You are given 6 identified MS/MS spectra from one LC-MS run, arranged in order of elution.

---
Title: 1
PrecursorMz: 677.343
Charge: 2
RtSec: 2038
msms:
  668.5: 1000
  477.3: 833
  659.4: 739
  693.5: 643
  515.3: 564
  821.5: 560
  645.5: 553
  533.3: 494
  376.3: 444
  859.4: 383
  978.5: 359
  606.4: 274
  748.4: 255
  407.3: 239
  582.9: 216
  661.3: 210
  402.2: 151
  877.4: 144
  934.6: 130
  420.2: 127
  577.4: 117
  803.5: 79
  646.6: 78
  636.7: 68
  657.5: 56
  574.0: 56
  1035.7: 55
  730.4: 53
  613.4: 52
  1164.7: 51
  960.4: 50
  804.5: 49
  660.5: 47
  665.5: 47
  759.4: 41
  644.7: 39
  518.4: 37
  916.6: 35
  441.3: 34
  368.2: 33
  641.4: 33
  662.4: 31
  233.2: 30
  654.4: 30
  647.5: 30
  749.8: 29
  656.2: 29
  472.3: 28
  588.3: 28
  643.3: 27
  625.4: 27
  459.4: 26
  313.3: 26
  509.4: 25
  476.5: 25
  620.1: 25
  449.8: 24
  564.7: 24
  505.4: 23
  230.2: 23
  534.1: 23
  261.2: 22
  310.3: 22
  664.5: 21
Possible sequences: {"(ac)-M(ox)ETLQSETK(tmt)": 0.99}
Modifications: acetylation on the N-terminus, oxidation on M1 and a TMT 6/10/11-plex tag on K9 | Share of listed intensity explained: 72% | Source protein: Cell cycle regulator of non-homologous end joining (CYREN, Q9BWK5) | Protein positions: 1-9 | Order not fixed by the main ion series: none
Labelled peaks: 376.3 -> y1 | 402.2 -> b3-H2O | 420.2 -> b3 | 477.3 -> y2 | 515.3 -> b4-H2O | 518.4 -> y7++ | 533.3 -> b4 | 534.1 -> b4 M+1 | 582.9 -> y8++ | 588.3 -> y3-H2O | 606.4 -> y3 | 643.3 -> b5-H2O | 661.3 -> b5 | 662.4 -> b5 M+1 | 668.5 -> prec-H2O++ | 693.5 -> y4 | 730.4 -> b6-H2O | 748.4 -> b6 | 803.5 -> y5-H2O | 821.5 -> y5 | 859.4 -> b7-H2O | 877.4 -> b7 | 916.6 -> y6-H2O | 934.6 -> y6 | 960.4 -> b8-H2O | 978.5 -> b8 | 1035.7 -> y7 | 1164.7 -> y8

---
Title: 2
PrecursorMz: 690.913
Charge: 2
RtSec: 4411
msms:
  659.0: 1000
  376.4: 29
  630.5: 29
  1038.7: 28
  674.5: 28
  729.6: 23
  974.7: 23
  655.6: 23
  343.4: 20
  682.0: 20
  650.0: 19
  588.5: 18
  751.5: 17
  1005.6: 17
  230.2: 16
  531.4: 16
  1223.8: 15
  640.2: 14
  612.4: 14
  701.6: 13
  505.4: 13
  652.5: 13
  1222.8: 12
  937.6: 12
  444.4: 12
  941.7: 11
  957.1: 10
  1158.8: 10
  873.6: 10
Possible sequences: {"(tmt)-LTSVVM(ox)EK(tmt)": 0.90}
Modifications: a TMT 6/10/11-plex tag on the N-terminus, oxidation on M6 and a TMT 6/10/11-plex tag on K8 | Share of listed intensity explained: 15% | Source protein: Cell division cycle protein 16 homolog (CDC16, Q13042) | Protein positions: 253-260 | Order not fixed by the main ion series: none
Labelled peaks: 343.4 -> b1 | 376.4 -> y1 | 444.4 -> b2 | 505.4 -> y2 | 531.4 -> b3 | 630.5 -> b4 | 652.5 -> y3 | 682.0 -> prec-H2O++ | 729.6 -> b5 | 1005.6 -> b7 | 1038.7 -> y7

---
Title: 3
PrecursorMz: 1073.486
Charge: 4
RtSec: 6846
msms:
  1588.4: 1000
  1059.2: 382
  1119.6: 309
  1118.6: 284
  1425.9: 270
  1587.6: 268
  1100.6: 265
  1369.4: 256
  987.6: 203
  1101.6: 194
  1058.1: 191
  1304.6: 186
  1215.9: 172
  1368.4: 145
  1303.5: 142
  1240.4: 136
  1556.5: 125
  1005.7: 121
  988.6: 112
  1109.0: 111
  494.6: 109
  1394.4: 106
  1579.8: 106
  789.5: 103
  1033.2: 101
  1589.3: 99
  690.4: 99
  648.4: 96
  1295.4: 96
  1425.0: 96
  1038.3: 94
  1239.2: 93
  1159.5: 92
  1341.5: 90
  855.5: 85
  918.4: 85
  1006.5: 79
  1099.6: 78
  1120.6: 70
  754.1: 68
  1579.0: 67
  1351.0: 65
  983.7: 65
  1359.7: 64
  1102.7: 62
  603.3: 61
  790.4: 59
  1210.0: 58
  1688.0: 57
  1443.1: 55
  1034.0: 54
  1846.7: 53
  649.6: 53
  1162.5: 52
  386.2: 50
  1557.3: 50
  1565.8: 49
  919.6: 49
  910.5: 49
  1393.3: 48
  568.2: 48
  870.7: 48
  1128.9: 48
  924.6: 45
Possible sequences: {"(tmt)-SQSASVESIPEVLEEC(cam)TSPADHSDSASVHDM(ox)DYVNPR": 0.90}
Modifications: a TMT 6/10/11-plex tag on the N-terminus, carbamidomethylation on C16 and oxidation on M31 | Share of listed intensity explained: 44% | Source protein: Golgi-specific brefeldin A-resistance guanine nucleotide exchange factor 1 (GBF1, Q92538) | Protein positions: 346-382 | Order not fixed by the main ion series: S1-A4, P10-V12, T17-D24, S25-V28, H29-D30, M31-D32, Y33-V34, N35-R37
Labelled peaks: 386.2 -> y3 | 603.3 -> b4 | 648.4 -> y5 | 649.6 -> y5 M+1 | 690.4 -> b5 | 754.1 -> y13++ | 789.5 -> b6 | 790.4 -> b6 M+1 | 910.5 -> y7 | 918.4 -> b7 | 919.6 -> b7 M+1 | 987.6 -> b8-H2O | 988.6 -> b8-H2O M+1 | 1005.7 -> b8 | 1006.5 -> b8 M+1 | 1099.6 -> y20-H2O++ | 1100.6 -> b9-H2O | 1118.6 -> b9 | 1119.6 -> y30-H2O+++ or y30-NH3+++ | 1159.5 -> y21++ | 1162.5 -> y9 | 1239.2 -> y22++ | 1303.5 -> y23++ | 1368.4 -> y24++ | 1393.3 -> b24++ | 1425.0 -> y25++ | 1425.9 -> b12-H2O | 1556.5 -> b28-H2O++ | 1587.6 -> y28++

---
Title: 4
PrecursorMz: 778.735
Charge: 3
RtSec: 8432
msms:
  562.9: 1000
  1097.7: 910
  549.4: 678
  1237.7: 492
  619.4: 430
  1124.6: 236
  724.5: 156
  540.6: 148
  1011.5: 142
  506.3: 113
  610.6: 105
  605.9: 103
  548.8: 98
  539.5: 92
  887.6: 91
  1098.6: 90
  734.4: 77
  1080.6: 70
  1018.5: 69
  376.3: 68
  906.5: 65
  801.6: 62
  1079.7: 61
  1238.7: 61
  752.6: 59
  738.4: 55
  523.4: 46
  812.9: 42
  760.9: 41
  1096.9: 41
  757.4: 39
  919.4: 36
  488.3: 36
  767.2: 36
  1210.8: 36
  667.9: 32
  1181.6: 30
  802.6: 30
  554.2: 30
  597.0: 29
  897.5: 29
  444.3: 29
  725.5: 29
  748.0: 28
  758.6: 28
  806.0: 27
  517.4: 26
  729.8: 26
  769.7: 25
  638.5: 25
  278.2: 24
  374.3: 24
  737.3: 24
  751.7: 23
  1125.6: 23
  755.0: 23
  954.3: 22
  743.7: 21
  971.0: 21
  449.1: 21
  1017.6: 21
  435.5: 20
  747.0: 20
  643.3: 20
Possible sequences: {"(tmt)-DQTC(cam)YNIIPLYNSM(ox)K(tmt)": 0.99}
Modifications: a TMT 6/10/11-plex tag on the N-terminus, carbamidomethylation on C4, oxidation on M14 and a TMT 6/10/11-plex tag on K15 | Share of listed intensity explained: 80% | Source protein: PH-interacting protein (PHIP, Q8WWQ0) | Protein positions: 1262-1276 | Order not fixed by the main ion series: D1-C4, N12-S13
Labelled peaks: 376.3 -> y1 | 444.3 -> y5++ | 506.3 -> y2-NH3 or b6++ | 523.4 -> y2 | 540.6 -> y7-H2O++ | 549.4 -> y7++ | 562.9 -> b7++ | 605.9 -> y8++ | 610.6 -> y3 or b8-H2O++ | 619.4 -> b8++ | 667.9 -> b9++ | 724.5 -> y4 or b10++ | 734.4 -> b4 | 806.0 -> b11++ | 887.6 -> y5 | 897.5 -> b5 | 906.5 -> b13++ | 1011.5 -> b6 | 1079.7 -> y7-H2O | 1080.6 -> y7-NH3 | 1097.7 -> y7 | 1098.6 -> y7 M+1 | 1124.6 -> b7 | 1125.6 -> b7 M+1 | 1210.8 -> y8 | 1237.7 -> b8 | 1238.7 -> b8 M+1

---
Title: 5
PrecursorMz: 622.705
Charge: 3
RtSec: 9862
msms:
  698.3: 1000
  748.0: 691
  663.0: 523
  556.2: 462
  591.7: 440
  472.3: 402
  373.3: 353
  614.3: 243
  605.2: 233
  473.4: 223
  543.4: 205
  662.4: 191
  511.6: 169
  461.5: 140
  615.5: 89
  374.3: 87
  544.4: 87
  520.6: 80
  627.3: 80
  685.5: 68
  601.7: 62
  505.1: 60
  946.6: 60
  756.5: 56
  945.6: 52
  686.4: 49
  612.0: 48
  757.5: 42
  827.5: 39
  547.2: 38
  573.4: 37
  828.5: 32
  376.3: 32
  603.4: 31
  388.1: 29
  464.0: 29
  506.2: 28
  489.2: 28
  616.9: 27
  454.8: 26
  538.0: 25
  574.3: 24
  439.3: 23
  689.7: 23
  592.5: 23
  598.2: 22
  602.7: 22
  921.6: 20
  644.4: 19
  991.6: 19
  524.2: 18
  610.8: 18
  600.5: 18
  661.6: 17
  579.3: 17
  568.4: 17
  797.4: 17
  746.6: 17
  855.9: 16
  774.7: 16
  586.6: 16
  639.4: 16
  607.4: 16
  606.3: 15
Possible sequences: {"(tmt)-ASLLPQSLAAAAAVPTR": 0.99}
Modifications: a TMT 6/10/11-plex tag on the N-terminus | Share of listed intensity explained: 58% | Source protein: G-rich sequence factor 1 (GRSF1, Q12849) | Protein positions: 99-115 | Order not fixed by the main ion series: A1-L8, P15-R17
Labelled peaks: 373.3 -> y3 | 374.3 -> y3 M+1 | 472.3 -> y4 | 511.6 -> b8-H2O++ | 520.6 -> b8++ | 543.4 -> y5 | 544.4 -> y5 M+1 | 556.2 -> b9++ | 591.7 -> b10++ | 614.3 -> y6 | 615.5 -> y6 M+1 | 627.3 -> y13++ or b11++ | 662.4 -> b12++ | 685.5 -> y7 | 698.3 -> b13++ | 756.5 -> y8 | 827.5 -> y9

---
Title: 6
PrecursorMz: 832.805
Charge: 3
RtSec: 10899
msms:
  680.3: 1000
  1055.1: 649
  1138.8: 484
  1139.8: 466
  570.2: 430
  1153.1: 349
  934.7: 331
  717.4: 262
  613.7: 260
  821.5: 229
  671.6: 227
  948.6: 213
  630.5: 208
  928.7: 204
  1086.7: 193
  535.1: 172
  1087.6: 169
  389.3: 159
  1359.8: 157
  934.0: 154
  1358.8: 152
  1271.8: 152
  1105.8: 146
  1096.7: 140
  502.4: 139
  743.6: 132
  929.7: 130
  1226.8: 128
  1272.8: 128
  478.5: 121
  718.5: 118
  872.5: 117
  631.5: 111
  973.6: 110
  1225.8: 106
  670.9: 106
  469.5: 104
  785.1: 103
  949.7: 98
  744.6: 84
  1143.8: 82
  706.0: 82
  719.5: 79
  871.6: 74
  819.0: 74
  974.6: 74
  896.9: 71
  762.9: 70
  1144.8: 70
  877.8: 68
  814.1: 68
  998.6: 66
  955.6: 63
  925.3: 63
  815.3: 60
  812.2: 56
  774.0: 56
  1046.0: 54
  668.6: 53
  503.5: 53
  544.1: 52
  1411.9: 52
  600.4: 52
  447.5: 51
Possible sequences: {"(tmt)-QLENGTTLGQSPLGQIQLTIR": 0.99}
Modifications: a TMT 6/10/11-plex tag on the N-terminus | Share of listed intensity explained: 57% | Source protein: Extended synaptotagmin-2 (ESYT2, A0FGR8) | Protein positions: 775-795 | Order not fixed by the main ion series: Q1-E3, N4-T6, P12-L13, T19-R21
Labelled peaks: 389.3 -> y3 | 502.4 -> y4 | 503.5 -> y4 M+1 | 570.2 -> y10++ | 600.4 -> b3 | 613.7 -> y11++ | 630.5 -> y5 | 631.5 -> y5 M+1 | 668.6 -> y12-H2O++ | 670.9 -> b11-H2O++ | 680.3 -> b11++ | 706.0 -> y13++ | 743.6 -> y6 | 785.1 -> b13++ | 871.6 -> y7 | 872.5 -> b6 | 877.8 -> b15++ | 925.3 -> b16-H2O++ | 928.7 -> y8 | 929.7 -> y8 M+1 | 934.0 -> b16++ | 955.6 -> b7-H2O | 973.6 -> b7 | 974.6 -> b7 M+1 | 1086.7 -> b8 | 1138.8 -> y10 | 1143.8 -> b9 | 1144.8 -> b9 M+1 | 1153.1 -> b20-H2O++ | 1225.8 -> y11 | 1271.8 -> b10 | 1272.8 -> b10 M+1 | 1358.8 -> b11 | 1359.8 -> b11 M+1

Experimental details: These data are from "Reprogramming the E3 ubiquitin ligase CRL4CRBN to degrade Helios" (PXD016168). Origin (species): Homo sapiens. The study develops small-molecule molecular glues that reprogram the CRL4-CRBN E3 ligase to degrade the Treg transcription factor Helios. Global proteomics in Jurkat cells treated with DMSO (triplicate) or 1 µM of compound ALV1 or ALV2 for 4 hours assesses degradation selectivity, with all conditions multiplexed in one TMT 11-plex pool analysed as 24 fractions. Conditions of this sample: run type: fraction series; strain: Jurkat; material: cells; health: T-cell acute lymphoblastic leukemia cell line; time: 4 hours; tmt channels: vehicle (DMSO) x3, ALV1 1 µM, ALV2 1 µM; fraction: 16. Proteins were proteolysed with trypsin. Spectra were recorded on Orbitrap Fusion Lumos using CID fragmentation. Low-resolution MS/MS; allow 0.5 m/z on fragment masses.